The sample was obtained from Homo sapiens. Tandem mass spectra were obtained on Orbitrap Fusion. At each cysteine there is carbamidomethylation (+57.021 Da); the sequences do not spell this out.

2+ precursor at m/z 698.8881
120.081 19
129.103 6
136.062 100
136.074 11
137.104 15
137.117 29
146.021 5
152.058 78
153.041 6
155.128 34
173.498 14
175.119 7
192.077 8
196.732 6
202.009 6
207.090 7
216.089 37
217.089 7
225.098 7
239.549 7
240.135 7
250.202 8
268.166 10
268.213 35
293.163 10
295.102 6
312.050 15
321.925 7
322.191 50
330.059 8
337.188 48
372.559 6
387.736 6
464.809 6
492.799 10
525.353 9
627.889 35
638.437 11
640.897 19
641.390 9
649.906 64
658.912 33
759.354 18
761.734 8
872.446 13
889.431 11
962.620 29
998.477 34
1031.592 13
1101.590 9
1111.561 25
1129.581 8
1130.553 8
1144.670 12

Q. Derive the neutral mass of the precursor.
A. M = (m/z − 1.00728) × 2 = 1395.762 Da.

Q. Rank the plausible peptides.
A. R(+10.01)TS(+79.97)PQVLGSILK(+8.01)
Estimated confidence: 95%

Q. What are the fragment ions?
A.
137.117,y1-H2O
155.128,y1
250.202,y2-H2O
268.166,b2
268.213,y2
337.188,b3-H3PO4
387.736,b7-H3PO4++
525.353,y5
638.437,y6
649.906,p-H3PO4++
759.354,b6
872.446,b7
962.620,y9
998.477,b9-H2O
1031.592,b10-H3PO4
1101.590,a10
1111.561,b10-H2O
1129.581,b10
1144.670,b11-H3PO4

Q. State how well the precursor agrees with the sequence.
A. The calculated m/z is 698.8876, so the error is +0.8 ppm.